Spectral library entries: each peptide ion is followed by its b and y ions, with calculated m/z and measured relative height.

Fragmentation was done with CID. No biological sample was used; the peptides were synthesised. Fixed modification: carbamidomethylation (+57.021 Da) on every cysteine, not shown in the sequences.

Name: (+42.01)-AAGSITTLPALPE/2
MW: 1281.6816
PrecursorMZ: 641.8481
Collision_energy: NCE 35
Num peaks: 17
242.114 3 b3
245.113 71 y2
329.146 6 b4
358.197 4 y3
429.234 2 y4
442.230 15 b5
526.287 100 y5
543.277 18 b6
740.419 46 y7
757.409 80 b8
841.467 52 y8
854.462 3 b9
925.499 6 b10
954.551 8 y9
1038.583 90 b11
1041.583 2 y10
1135.636 1 b12

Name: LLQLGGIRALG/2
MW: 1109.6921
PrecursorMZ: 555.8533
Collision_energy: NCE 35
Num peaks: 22
189.123 1 y2
227.175 4 b2
260.160 3 y3
355.234 21 b3
416.262 15 y4
426.277 5 b8^2+
442.769 22 y9^2+
461.795 23 b9^2+
468.318 21 b4
499.311 10 y10^2+
518.337 100 b10^2+
525.340 21 b5
529.346 9 y5
582.361 3 b6
586.367 17 y6
643.389 44 y7
695.445 7 b7
756.473 23 y8
851.546 7 b8
884.531 14 y9
922.583 18 b9
997.615 2 y10

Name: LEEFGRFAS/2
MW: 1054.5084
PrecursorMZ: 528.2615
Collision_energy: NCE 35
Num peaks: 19
177.087 2 y2
243.134 46 b2
324.155 4 y3
366.687 2 b6^2+
372.177 19 b3
407.198 6 y7^2+
440.222 6 b7^2+
471.719 5 y8^2+
475.740 80 b8^2+
480.257 5 y4
519.245 30 b4
537.278 30 y5
576.266 2 b5
684.346 54 y6
732.367 11 b6
813.389 100 y7
879.436 10 b7
942.432 5 y8
950.473 12 b8

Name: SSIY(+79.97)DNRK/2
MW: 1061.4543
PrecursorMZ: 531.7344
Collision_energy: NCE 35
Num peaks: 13
175.071 9 b2
288.155 3 b3
303.214 7 y2
388.160 23 y5^2+
417.257 45 y3
444.702 100 y6^2+
458.682 12 b7^2+
488.218 37 y7^2+
646.212 11 b5
760.255 2 b6
775.313 62 y5
888.398 15 y6
916.356 18 b7

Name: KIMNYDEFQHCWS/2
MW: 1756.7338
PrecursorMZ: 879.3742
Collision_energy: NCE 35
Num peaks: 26
373.227 3 b3
452.160 11 y3
487.270 2 b4
589.219 23 y4
636.243 1 y9^2+
650.333 6 b5
653.798 22 b10^2+
693.264 1 y10^2+
717.277 8 y5
733.813 80 b11^2+
758.785 2 y11^2+
765.360 29 b6
815.327 3 y12^2+
826.853 100 b12^2+
864.346 12 y6
894.403 9 b7
993.388 19 y7
1041.471 13 b8
1108.415 17 y8
1169.530 33 b9
1271.479 10 y9
1306.589 32 b10
1385.521 11 y10
1466.619 3 b11
1516.562 15 y11
1629.646 4 y12

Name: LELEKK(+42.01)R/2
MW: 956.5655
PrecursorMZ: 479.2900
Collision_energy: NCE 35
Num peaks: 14
175.119 3 y1
243.134 37 b2
301.685 2 y4^2+
345.224 14 y2
356.218 7 b3
358.227 100 y5^2+
422.748 26 y6^2+
473.319 34 y3
485.261 2 b4
602.362 35 y4
613.356 1 b5
715.446 64 y5
783.461 3 b6
844.489 3 y6

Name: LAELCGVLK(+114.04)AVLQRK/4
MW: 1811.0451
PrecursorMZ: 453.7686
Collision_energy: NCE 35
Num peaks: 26
185.128 13 b2
215.147 2 y5^3+
272.682 1 y4^2+
314.171 4 b3
319.538 1 y7^3+
357.735 9 y6^2+
390.256 2 y9^3+
409.263 5 y10^3+
427.255 4 b4
431.272 3 y3
462.606 12 y11^3+
478.804 10 y7^2+
500.301 33 y12^3+
535.346 31 y8^2+
543.315 56 y13^3+
549.802 2 b9^2+
555.987 2 b14^3+
566.994 100 y14^3+
584.880 4 y9^2+
585.321 5 b10^2+
587.286 1 b5
613.391 47 y10^2+
644.307 6 b6
693.406 20 y11^2+
743.376 2 b7
749.948 12 y12^2+

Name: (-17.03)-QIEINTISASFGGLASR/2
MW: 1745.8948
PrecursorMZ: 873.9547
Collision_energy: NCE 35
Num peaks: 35
262.151 4 y2
333.188 8 y3
354.166 6 b3
397.711 2 y8^2+
433.230 2 y9^2+
446.272 4 y4
467.250 8 b4
503.294 12 y5
533.288 3 y11^2+
560.315 20 y6
581.293 5 b5
583.812 4 y12^2+
640.833 6 y13^2+
682.341 18 b6
697.375 9 y14^2+
707.383 24 y7
761.897 24 y15^2+
794.416 38 y8
795.425 46 b7
818.439 8 y16^2+
865.453 31 y9
882.457 3 b8
952.485 100 y10
953.494 41 b9
1040.526 7 b10
1065.569 9 y11
1166.616 10 y12
1187.594 4 b11
1244.616 6 b12
1280.659 8 y13
1301.637 5 b13
1414.721 9 b14
1485.758 11 b15
1522.786 1 y15
1572.790 5 b16

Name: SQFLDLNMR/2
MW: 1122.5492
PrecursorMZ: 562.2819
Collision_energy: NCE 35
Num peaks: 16
175.119 2 y1
216.098 31 b2
306.159 7 y2
363.166 26 b3
420.202 16 y3
454.737 5 y7^2+
476.250 18 b4
518.766 4 y8^2+
533.286 18 y4
591.277 10 b5
648.313 42 y5
704.361 9 b6
761.397 48 y6
818.404 3 b7
908.466 100 y7
949.445 2 b8